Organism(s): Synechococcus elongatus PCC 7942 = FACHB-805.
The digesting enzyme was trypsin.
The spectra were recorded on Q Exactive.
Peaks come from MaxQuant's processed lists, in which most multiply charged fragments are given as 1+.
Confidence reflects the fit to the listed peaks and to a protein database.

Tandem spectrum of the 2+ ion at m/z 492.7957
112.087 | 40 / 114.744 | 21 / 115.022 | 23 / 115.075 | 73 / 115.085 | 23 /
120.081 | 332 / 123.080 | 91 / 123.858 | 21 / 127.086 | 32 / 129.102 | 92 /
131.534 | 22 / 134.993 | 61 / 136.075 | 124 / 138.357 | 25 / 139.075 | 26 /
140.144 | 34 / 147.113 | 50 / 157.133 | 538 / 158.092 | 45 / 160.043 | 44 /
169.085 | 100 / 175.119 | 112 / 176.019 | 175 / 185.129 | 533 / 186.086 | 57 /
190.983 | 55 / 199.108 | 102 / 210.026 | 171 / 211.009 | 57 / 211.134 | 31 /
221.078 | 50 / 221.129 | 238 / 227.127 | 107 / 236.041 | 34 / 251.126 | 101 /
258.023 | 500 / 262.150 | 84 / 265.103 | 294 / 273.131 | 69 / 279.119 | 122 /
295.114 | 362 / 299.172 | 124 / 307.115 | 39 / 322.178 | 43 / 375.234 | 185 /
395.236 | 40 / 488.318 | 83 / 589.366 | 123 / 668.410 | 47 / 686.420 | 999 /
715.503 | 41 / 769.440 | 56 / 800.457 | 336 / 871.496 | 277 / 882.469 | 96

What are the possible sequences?
1. IANPTLLSR 99%

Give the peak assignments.
112.087: imm. R-17, 157.133: a2, 158.092: y1-17, 175.119: y1, 185.129: b2, 186.086: int(AN), 199.108: int(PT), 262.150: y2, 299.172: b3, 375.234: y3, 488.318: y4, 589.366: y5, 668.410: y6-18, 686.420: y6, 800.457: y7, 871.496: y8

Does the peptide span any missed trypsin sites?
None were missed.

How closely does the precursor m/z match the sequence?
The theoretical value, m/z 492.7955, yields a relative error of +0.5 ppm.

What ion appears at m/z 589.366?
m/z 589.366 is y5: the last 5 residues (TLLSR), charge 1+.